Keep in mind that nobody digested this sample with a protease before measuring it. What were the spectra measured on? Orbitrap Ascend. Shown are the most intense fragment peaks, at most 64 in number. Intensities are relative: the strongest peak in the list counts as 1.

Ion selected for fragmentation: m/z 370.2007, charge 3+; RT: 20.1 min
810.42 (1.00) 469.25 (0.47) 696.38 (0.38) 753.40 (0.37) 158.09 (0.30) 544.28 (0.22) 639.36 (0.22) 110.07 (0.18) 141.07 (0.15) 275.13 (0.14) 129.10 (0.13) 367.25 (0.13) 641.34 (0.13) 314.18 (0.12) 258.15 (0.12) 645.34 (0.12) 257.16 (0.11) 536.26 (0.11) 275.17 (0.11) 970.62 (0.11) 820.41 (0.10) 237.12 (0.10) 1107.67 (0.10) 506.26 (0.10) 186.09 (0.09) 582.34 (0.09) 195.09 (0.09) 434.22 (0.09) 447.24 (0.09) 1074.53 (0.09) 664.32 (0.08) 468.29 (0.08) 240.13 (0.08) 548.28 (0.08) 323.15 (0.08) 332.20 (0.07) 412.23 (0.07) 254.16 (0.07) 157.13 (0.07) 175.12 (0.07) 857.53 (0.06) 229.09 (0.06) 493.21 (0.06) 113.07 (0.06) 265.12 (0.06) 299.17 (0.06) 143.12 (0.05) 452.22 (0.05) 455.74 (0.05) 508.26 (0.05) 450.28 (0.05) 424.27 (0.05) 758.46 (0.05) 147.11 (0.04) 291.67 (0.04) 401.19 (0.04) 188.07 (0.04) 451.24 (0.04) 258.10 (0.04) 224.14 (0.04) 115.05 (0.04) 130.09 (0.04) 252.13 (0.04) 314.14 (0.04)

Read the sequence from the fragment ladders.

The 3+ precursor ion, m/z 370.2007, has neutral mass 1107.580 Da.

y series, C-terminal residue first, counted from water plus a proton (19.018):
y1 147.11: +128.09 = K
y2 275.17: +128.06 = Q
y3 412.23: +137.06 = H
y4 469.25: +57.02 = G
y5 582.34: +113.09 = L/I
y6 639.36: +57.02 = G
y7 696.38: +57.02 = G
y8 753.40: +57.02 = G
y9 810.42: +57.02 = G
Subtract the last y ion from the whole peptide (MH+): 298.17 = a gap of unknown composition

Starting from a proton (1.007), the b series reads from the N-terminus:
b2 186.09: +185.08 = possibly A + N, or G + Q
b3 299.17: +113.08 = L/I

Partial sequence: [185.08 Da]LGGGGLGHQK. L stands for leucine or isoleucine, which have the same mass.

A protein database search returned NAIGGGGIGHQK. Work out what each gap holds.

Gap 185.08 -> NA (185.080)
Total: 1107.579 Da calculated, 1107.580 Da from the precursor.

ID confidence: confident
Matched peaks: 147.11: y1 +K | 275.17: y2 +Q | 412.23: y3 +H | 469.25: y4 +G | 582.34: y5 +I | 291.67: y5²⁺ | 639.36: y6 +G | 696.38: y7 +G | 753.40: y8 +G | 810.42: y9 +G | 186.09: b2 +NA | 299.17: b3 +I | 129.10: y1-H2O | 130.09: y1-NH3 | 257.16: y2-H2O | 258.15: y2-NH3 | 451.24: y4-H2O | 452.22: b6-H2O | 158.09: a2 | 115.05: int(GG) | 195.09: int(GH) | 229.09: int(GGGG) | 323.15: int(GHQ) | 110.07: immonium H